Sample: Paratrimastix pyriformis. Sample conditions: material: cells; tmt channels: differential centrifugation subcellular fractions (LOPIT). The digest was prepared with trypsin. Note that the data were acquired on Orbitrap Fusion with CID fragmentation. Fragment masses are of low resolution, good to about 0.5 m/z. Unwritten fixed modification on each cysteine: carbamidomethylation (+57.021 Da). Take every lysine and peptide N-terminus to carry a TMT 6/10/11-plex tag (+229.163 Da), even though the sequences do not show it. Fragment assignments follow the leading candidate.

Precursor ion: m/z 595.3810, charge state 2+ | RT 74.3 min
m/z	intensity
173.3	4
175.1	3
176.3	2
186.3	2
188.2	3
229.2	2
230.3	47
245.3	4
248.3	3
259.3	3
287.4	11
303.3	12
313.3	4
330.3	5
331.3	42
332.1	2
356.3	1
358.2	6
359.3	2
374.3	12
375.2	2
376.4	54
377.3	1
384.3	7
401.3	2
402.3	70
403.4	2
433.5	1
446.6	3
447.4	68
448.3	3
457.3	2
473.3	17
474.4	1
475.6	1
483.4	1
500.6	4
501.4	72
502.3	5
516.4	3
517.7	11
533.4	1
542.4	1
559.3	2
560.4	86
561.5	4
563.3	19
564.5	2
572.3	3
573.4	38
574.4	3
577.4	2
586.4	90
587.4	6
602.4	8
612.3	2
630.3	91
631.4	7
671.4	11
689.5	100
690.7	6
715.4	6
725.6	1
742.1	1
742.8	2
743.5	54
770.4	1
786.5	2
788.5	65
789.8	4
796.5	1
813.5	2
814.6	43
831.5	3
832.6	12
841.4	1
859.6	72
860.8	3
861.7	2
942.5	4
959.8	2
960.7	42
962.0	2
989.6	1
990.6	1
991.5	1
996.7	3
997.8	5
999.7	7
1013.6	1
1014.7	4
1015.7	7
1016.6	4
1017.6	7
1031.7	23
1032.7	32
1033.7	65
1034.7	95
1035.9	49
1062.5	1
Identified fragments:
689.5,y4
630.3,b4
586.4,parent-H2O^2
560.4,y3
859.6,y6
501.4,b3
402.3,b2
447.4,y2
788.5,y5
376.4,y1
743.5,b5
814.6,b6
331.3,b1
473.3,a3
374.3,a2
303.3,a1
671.4,y4-H2O
602.4,a4
631.4,b4 iso1
384.3,b2-H2O
358.2,y1-H2O
502.3,b3 iso1
561.5,y3 iso1
448.3,y2 iso1
403.4,b2 iso1
377.3,y1 iso1
Potential peptides:
1. TAVELAK [99%]
Modifications: only the fixed ones
Elemental formula: C48[13C]8H98N10[15N]2O15
Mass error: -0.8 ppm
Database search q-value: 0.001
Precursor neutral mass: 1188.747 Da
Order taken from the database: none